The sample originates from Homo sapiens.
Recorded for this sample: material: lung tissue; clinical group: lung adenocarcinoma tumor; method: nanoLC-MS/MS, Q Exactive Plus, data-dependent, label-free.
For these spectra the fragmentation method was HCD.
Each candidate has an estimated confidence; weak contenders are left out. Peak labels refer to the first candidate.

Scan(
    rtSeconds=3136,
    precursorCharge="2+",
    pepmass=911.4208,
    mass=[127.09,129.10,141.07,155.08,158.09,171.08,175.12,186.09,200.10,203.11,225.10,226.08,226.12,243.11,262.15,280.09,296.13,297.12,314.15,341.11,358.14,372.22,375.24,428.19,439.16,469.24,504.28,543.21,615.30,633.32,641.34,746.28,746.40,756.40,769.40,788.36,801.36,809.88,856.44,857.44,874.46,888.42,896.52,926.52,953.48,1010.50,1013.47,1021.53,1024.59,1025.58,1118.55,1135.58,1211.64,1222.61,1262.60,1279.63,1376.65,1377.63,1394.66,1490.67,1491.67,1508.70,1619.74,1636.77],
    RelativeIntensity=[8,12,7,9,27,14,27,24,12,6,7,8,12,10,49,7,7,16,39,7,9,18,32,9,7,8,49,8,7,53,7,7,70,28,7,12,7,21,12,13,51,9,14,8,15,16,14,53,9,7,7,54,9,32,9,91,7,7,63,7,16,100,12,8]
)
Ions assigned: 175.12 is y1 +R; 262.15 is y2 +S; 375.24 is y3 +I; 504.28 is y4 +E; 633.32 is y5 +E; 746.40 is y6 +L; 874.46 is y7 +Q; 1021.53 is y8 +F; 1135.58 is y9 +N; 1222.61 is y10 +S; 1279.63 is y11 +G; 1394.66 is y12 +N[Deamidated]; 1508.70 is y13 +N; 1636.77 is y14 +Q; 186.09 is b2 +NA; 314.15 is b3 +Q; 428.19 is b4 +N; 615.30 is y5-H2O; 857.44 is y7-NH3; 1118.55 is y9-NH3; 1262.60 is y11-NH3; 1376.65 is y12-H2O; 1377.63 is y12-NH3; 1491.67 is y13-NH3; 1619.74 is y14-NH3; 809.88 is y14-H2O 2+; 296.13 is b3-H2O; 297.12 is b3-NH3; 158.09 is a2; 200.10 is internal-AQ; 243.11 is internal-QN; 358.14 is internal-QNN[Deamidated]
Ranking:
1. NAQNN[Deamidated]GSNFQLEEISR: 99%
Share of listed intensity explained: 75%
Bond coverage: 14 of 15
From protein: Alpha-2-HS-glycoprotein (AHSG, P02765)
Protein positions: 172-187
Species: Homo sapiens
Measured neutral mass: 1820.827 Da